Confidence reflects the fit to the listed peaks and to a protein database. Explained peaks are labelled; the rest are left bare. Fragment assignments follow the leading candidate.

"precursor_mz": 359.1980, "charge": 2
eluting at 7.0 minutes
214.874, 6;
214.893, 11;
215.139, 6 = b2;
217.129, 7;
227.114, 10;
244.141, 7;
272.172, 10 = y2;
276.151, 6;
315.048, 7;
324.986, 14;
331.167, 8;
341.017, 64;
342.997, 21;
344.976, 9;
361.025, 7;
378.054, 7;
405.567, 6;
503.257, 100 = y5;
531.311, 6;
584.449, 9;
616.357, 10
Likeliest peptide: TLSGSPR
Assignment confidence: low
Neutral mass: 716.381 Da

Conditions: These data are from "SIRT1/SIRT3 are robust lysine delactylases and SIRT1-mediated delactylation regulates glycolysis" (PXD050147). Source species: Homo sapiens. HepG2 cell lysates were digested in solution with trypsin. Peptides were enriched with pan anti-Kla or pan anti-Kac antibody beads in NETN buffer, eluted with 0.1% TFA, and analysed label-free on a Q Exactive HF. Recorded for this sample: strain: HepG2; material: cells; health: hepatoblastoma; genotype: wild type; extract: lysine acetylation peptide enrichment (pan anti-Kac). Proteins were proteolysed with trypsin. Instrument: Q Exactive HF (fragmentation by HCD).